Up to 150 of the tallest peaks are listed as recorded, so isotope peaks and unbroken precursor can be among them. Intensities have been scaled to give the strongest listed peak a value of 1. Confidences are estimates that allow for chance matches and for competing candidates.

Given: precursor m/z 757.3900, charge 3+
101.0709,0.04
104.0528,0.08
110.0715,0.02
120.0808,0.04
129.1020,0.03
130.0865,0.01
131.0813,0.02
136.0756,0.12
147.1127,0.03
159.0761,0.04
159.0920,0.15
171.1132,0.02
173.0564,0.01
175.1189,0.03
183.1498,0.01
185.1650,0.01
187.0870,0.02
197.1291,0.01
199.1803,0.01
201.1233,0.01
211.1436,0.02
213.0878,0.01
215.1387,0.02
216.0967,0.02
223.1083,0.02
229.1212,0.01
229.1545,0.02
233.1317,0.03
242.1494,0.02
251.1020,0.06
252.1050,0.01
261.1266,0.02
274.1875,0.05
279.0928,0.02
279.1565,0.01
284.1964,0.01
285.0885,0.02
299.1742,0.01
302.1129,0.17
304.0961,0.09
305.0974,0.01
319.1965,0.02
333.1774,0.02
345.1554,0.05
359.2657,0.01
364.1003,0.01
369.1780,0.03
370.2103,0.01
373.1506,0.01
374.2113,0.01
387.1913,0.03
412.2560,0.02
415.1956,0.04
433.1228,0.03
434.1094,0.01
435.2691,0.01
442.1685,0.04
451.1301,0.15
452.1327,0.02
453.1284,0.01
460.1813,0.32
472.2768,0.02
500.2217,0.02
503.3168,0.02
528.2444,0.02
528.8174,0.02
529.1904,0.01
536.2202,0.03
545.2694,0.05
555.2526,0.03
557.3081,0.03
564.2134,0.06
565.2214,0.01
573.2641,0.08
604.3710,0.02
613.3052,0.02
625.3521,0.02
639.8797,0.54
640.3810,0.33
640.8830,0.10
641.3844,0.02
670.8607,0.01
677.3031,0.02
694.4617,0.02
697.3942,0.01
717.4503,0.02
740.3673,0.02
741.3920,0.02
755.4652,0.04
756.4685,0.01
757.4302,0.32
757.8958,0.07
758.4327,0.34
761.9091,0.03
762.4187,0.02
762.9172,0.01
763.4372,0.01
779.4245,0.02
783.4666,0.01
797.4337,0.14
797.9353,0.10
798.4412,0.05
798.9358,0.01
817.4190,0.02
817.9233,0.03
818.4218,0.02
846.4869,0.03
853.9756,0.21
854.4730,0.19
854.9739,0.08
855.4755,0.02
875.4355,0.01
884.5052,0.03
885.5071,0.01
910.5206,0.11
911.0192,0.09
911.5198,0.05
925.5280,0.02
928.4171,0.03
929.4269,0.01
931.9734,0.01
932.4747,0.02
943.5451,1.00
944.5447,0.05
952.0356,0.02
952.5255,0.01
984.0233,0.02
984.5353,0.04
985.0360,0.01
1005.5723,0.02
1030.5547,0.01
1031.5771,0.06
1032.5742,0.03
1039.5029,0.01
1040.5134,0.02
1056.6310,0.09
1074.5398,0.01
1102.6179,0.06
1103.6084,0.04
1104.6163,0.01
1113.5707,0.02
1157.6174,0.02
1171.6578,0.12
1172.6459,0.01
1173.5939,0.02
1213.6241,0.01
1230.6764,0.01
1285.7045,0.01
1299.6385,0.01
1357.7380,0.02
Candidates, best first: {"DGMM(ox)ILAEDPRLELLPGEVR": 0.98}
Calculated mass: 2269.1446 Da; Mass error: +1.6 ppm; Bonds covered: 12 of 19; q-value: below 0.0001; Precursor neutral mass: 2269.148 Da; Order not fixed by the main ion series: D1-G2, P10-E13, P16-E18
Peak identities: Imm-M = 104.0528, b2+ = 173.0564, y1+ = 175.1189, y2+ = 274.1875, y5++ = 279.1565, b3+ = 304.0961, b3+ 13C = 305.0974, M(ox)IL internal = 374.2113, b4-H2O+ = 433.1228, b4+ = 451.1301, b4+ 13C = 452.1327, a5+ = 536.2202, y5+ = 557.3081, b5+ = 564.2134, b5+ 13C = 565.2214, b6-CH4SO+ = 613.3052, y11++ = 639.8797, y11++ 13C = 640.3810, y11++ 13C2 = 640.8830, y11++ 13C3 = 641.3844, b6+ = 677.3031, y12++ = 697.3942, y13++ = 761.9091, y7+ = 783.4666, y14++ = 797.4337, y14++ 13C = 797.9353, y14++ 13C2 = 798.4412, y14++ 13C3 = 798.9358, y15++ = 853.9756, y15++ 13C = 854.4730, y15++ 13C2 = 854.9739, y15++ 13C3 = 855.4755, y16++ = 910.5206, y16++ 13C = 911.0192, y16++ 13C2 = 911.5198, y17-CH4SO++ = 952.0356, y17++ = 984.0233, b19-H2O++ = 1039.5029

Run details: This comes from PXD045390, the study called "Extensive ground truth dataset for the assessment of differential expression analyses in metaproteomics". Digestion enzyme: trypsin. Acquired on Orbitrap Exploris 480 with HCD.